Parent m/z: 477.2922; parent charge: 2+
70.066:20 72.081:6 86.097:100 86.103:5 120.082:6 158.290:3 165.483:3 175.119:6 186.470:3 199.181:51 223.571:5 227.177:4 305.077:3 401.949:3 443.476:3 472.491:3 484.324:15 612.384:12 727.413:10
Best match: LIDQPVIR
Match probability: 98%
Chemical formula: C43H76N12O12
Calculated monoisotopic mass: 952.5706 Da
Intensity explained: 86%
Bond coverage: 4 of 7
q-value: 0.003
Protein match: Cytochrome b5 heme-binding domain-containing protein (SMACR_05553, A0A8S9A050)
Organism: Sordaria macrospora
Precursor neutral mass: 952.570 Da
Stretches of unproven order: P5-I7
Fragment assignments: immonium L/I 86.097 | a2 199.181 | immonium P 70.066 | y4 484.324 | y5 612.384 | y6 727.413 | y1 175.119 | immonium V 72.081 | b2 227.177

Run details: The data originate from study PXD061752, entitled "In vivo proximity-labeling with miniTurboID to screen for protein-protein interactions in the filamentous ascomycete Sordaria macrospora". The sample analysed here came from Sordaria macrospora. Conditions of this sample: material: mycelium, biotin affinity-enriched proteins; medium: Biomalt maize medium. Proteins were subjected to digestion with trypsin. The data come from Q Exactive HF. The software merged each recognised isotope cluster into one peak at charge 1.